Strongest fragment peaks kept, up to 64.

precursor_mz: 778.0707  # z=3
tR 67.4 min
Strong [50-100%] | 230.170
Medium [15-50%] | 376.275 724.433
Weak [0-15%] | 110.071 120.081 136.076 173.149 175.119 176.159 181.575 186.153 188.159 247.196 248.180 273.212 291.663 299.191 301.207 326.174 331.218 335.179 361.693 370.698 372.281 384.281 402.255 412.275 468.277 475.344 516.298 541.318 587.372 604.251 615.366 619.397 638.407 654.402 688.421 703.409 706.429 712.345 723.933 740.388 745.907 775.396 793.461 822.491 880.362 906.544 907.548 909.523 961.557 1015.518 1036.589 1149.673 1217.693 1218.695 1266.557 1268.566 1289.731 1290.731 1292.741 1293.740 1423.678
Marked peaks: y1 at 376.275, y2 at 475.344, y3 at 638.407, y5 at 822.491, y6 at 909.523, b1 at 301.207, b2 at 402.255, b3 at 516.298, b4 at 615.366, b5 at 775.396, b10 at 1423.678, b10^2 at 712.345, b7-NH3 at 1015.518, a1 at 273.212, a4 at 587.372, immonium F at 120.081, immonium Y at 136.076, cleaved tag at 230.170
Assignment: [+229.1629]-ATNVC[+57.0215]TRFEDSPSYVK[+229.1629] (0.99)
Mods: a TMT 6/10/11-plex tag on the N-terminus, carbamidomethylation on C5 and a TMT 6/10/11-plex tag on K16
Elemental formula: C96[13C]8H164N24[15N]2O32S
Calculated mass: 2331.1935 Da
Bonds covered: 10 of 15

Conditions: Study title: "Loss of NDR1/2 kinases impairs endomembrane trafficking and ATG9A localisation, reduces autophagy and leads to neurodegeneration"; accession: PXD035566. Derived from Mus musculus. The sample: strain: C57BL/6J background; material: hippocampus; time: postnatal day 20; extract: total proteome (phospho-enrichment flow-through), high-pH reversed-phase fraction; tmt mix: 5 control and 5 Ndr1/2 double knockout hippocampi; fraction: high-pH fraction 4. Digestion protease: trypsin. The instrument was Orbitrap Eclipse, and the fragmentation method was HCD.